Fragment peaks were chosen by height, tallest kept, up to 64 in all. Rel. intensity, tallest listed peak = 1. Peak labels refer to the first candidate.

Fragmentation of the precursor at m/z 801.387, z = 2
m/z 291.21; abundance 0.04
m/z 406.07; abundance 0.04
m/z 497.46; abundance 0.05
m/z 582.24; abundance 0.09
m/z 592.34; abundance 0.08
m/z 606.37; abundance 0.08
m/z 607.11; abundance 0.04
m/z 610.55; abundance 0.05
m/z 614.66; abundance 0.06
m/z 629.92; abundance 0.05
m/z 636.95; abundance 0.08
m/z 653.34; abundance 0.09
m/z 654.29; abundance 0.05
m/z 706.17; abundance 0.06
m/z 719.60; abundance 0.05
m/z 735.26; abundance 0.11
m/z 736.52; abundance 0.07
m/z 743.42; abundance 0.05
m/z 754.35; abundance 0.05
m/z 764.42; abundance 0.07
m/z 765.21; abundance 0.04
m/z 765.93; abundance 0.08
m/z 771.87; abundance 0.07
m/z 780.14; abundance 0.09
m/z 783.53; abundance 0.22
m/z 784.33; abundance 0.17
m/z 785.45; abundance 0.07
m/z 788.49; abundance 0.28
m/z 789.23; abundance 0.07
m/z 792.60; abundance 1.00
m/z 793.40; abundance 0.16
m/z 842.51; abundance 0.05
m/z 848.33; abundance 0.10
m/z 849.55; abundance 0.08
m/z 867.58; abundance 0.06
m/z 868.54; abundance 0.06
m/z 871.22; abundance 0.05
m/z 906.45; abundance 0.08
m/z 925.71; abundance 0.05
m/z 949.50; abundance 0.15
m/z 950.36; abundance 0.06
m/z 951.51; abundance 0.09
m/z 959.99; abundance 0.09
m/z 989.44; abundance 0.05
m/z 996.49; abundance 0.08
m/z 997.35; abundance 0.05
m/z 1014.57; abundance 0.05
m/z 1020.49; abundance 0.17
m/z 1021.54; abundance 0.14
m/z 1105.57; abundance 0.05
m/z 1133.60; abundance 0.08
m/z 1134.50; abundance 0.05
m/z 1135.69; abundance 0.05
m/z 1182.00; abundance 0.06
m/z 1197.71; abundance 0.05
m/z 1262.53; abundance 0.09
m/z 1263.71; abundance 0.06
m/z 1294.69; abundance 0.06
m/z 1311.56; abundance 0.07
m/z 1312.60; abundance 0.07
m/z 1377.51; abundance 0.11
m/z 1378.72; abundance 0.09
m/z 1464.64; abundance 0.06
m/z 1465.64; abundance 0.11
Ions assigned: 291.21: y3 | 406.07: y4 | 606.37: y6 | 735.26: y7 | 848.33: y8 | 949.50: y9 | 1020.49: y10 | 1133.60: y11 | 1262.53: y12 | 1377.51: y13 | 1464.64: y14 | 582.24: b5 | 653.34: b6 | 754.35: b7 | 867.58: b8 | 996.49: b9 | 1311.56: b12 | 792.60: p-H2O++ | 950.36: y9 13C | 997.35: b9 13C | 1021.54: y10 13C | 1134.50: y11 13C | 1263.71: y12 13C | 1312.60: b12 13C
First choice: HSDELATLESLDSGK (confidence 65%) / HSDEIATLESLDSGK (confidence 30%)
I/L variants: identical fragment masses.
Measured neutral mass: 1600.759 Da

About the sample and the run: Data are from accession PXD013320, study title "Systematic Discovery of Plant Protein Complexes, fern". Organism(s): Ceratopteris richardii. Experimental condition: run type: fraction series; material: frond extract; extract: native extract, size exclusion chromatography. Cleavage enzyme: trypsin. The spectra were recorded on Orbitrap Fusion. Fragment m/z values are accurate only to about 0.5.